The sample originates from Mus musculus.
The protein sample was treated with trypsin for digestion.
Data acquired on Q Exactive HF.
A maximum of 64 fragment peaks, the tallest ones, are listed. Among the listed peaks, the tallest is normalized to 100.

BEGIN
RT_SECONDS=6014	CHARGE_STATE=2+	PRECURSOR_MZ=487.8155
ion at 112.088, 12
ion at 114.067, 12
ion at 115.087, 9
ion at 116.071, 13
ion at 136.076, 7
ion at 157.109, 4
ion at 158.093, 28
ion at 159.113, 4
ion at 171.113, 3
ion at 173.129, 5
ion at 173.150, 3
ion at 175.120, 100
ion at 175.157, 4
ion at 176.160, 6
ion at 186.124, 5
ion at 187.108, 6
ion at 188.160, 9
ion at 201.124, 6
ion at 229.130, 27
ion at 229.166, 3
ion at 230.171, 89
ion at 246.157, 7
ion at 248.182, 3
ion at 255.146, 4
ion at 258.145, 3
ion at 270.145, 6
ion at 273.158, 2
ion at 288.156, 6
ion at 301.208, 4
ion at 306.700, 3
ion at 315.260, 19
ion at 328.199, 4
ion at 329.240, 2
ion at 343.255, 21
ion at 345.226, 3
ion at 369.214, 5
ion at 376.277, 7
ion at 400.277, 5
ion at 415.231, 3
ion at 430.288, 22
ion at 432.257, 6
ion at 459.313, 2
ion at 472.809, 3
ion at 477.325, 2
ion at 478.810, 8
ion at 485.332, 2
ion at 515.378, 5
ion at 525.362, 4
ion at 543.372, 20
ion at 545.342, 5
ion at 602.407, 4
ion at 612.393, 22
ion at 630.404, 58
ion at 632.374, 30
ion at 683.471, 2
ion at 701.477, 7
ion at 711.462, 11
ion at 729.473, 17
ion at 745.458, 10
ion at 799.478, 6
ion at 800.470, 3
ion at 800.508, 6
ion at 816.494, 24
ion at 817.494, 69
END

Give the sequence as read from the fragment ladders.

The precursor at m/z 487.8155, charge 2+, has a neutral mass of 973.616 Da.

y ladder (C-terminus first), start = water + proton (19.018):
y1 175.120: +156.102 = R
y2 246.157: +71.037 = A
y3 345.226: +99.069 = V
y4 432.257: +87.031 = S
y5 545.342: +113.085 = L/I
y6 632.374: +87.032 = S
Beyond the last y ion, up to the whole peptide (MH+): 342.25 = L/I with the terminal +229.16

b series from the N-terminal end, starting value H+ (1.007):
b1 343.255: +342.248 = L/I with the terminal +229.16
b2 430.288: +87.033 = S
b3 543.372: +113.084 = L/I
b4 630.404: +87.032 = S
b5 729.473: +99.069 = V
b6 800.508: +71.035 = A
Subtracting water and the last b ion from MH+: 156.11 = R

Peptide match [+229.1629]-ISISVAR; calc. mass 973.612 Da. Telling L from I takes more than these masses.

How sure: 0.99
Peaks accounted for: {"y1": 175.120, "y2": 246.157, "y3": 345.226, "y4": 432.257, "y5": 545.342, "y6": 632.374, "b1": 343.255, "b2": 430.288, "b3": 543.372, "b4": 630.404, "b5": 729.473, "b6": 800.508, "y1-H2O": 157.109, "y1-NH3": 158.093, "y2-NH3": 229.130, "y3-NH3": 328.199, "y4-NH3": 415.231, "b3-H2O": 525.362, "b4-H2O": 612.393, "b5-H2O": 711.462, "a1": 315.260, "a3": 515.378, "a4": 602.407, "a5": 701.477, "p-H2O++": 478.810, "internal-SV-CO": 159.113, "internal-VA": 171.113, "internal-SI-CO": 173.129, "internal-SV": 187.108, "internal-SI": 201.124, "internal-SVA": 258.145, "internal-SIS-H2O": 270.145, "internal-SIS": 288.156, "imm R-NH3": 112.088, "tag ion": 230.171}